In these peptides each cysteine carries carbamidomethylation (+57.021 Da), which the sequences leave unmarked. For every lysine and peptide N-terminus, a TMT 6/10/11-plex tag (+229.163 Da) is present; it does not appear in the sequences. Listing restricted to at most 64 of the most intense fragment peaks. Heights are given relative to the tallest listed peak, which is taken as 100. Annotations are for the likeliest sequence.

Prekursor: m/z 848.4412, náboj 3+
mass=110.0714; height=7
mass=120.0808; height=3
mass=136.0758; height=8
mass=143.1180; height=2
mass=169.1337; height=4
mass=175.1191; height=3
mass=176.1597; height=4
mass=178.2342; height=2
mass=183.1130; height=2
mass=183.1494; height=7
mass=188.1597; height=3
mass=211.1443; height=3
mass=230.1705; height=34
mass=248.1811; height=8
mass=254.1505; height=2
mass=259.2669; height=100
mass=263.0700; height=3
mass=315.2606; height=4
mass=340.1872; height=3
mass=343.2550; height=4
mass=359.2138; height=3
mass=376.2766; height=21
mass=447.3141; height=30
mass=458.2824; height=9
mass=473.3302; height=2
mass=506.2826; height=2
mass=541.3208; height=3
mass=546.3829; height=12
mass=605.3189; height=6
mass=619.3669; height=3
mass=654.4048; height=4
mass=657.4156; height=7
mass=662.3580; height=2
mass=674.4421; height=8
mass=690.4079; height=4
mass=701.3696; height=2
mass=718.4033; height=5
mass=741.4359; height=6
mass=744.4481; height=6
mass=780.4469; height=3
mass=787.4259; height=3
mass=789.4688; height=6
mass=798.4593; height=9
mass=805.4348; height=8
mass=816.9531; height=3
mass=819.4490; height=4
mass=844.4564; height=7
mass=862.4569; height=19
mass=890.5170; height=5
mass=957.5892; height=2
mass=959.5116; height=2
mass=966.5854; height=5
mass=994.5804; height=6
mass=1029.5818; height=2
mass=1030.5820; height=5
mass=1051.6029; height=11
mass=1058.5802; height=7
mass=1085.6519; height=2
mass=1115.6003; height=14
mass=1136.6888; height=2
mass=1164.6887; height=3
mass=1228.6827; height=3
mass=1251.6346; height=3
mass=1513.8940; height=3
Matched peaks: [(376.2766, "y(1) +K"), (447.3141, "y(2) +A"), (546.3829, "y(3) +V"), (674.4421, "y(4) +Q"), (789.4688, "y(5) +D"), (890.5170, "y(6) +T"), (343.2550, "b(1) +L"), (458.2824, "b(2) +D"), (605.3189, "b(3) +M(+15.99)"), (718.4033, "b(4) +L"), (805.4348, "b(5) +S"), (862.4569, "b(6) +G"), (959.5116, "b(7) +P"), (1058.5802, "b(8) +V"), (1115.6003, "b(9) +G"), (1228.6827, "b(10) +I"), (657.4156, "y(4)-17"), (541.3208, "b(3)-64"), (654.4048, "b(4)-64"), (741.4359, "b(5)-64"), (787.4259, "b(5)-18"), (798.4593, "b(6)-64"), (994.5804, "b(8)-64"), (1051.6029, "b(9)-64"), (1164.6887, "b(10)-64"), (315.2606, "a(1)"), (690.4079, "a(4)"), (1030.5820, "a(8)"), (254.1505, "internal GPV"), (136.0758, "Imm-Y"), (230.1705, "whole tag")]
Hits: {"LDM(+15.99)LSGPVGIYDM(+15.99)TDQVAK": "99%"}
Calculated monoisotopic mass: 2542.3065 Da
Explained intensity: 56%
From protein: Regulator of sigma-W protease RasP (rasP, O31754)
Observed mass: 2542.302 Da
Residues the ladder does not order: Y11-M13

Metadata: The sample was sourced from Bacillus subtilis PY79. Conditions of this sample: strain: PY79; material: mature spores; extract: high pH reversed-phase peptide fraction; fraction: 4. Peptides were produced with trypsin as the protease. These spectra were measured on Orbitrap Fusion.